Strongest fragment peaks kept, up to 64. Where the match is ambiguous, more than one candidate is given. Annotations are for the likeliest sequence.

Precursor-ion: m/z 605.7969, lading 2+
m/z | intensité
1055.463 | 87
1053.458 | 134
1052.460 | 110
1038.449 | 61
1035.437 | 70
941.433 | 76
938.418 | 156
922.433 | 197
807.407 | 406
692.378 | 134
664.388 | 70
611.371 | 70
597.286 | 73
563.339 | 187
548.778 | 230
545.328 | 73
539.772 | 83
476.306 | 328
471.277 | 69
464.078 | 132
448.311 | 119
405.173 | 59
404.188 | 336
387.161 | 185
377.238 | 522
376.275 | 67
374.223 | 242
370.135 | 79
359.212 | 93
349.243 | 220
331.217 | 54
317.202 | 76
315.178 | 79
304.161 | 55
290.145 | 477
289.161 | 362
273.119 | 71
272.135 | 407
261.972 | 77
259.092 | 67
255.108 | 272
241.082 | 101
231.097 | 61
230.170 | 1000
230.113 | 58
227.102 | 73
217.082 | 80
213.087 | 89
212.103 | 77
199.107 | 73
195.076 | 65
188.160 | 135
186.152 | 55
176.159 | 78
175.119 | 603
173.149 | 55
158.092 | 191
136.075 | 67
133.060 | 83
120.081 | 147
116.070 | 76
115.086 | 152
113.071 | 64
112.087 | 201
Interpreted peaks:
230.170 intact tag
377.238 b1
272.135 y2-NH3
807.407 b5
289.161 y2
404.188 y3
476.306 b2
349.243 a1
112.087 imm R-NH3
922.433 b6
563.339 b3
387.161 y3-NH3
120.081 imm F
692.378 b4
448.311 a2
539.772 b7²⁺
133.060 y1
597.286 precursor-NH3²⁺
545.328 b3-H2O
664.388 a4
Peptide: [+229.1629]-FVSEDDRN
Estimated confidence: confident
Formula: C48[13C]4H80N13[15N]O19 | Calculated mass: 1209.5829 Da | Precursor error: -3.0 ppm | Share of listed intensity explained: 50% | Bonds covered: 7 of 7 | Organism: Homo sapiens | Neutral mass: 1209.579 Da | Specificity: one end was not made by the enzyme | Stretches of unproven order: none

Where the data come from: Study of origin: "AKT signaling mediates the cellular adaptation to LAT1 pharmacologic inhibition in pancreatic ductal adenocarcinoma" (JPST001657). Taxon: Homo sapiens. The sample: strain: MIA PaCa-2; material: cells. The enzyme used for digestion was trypsin. The experiment used Q Exactive as its mass spectrometer.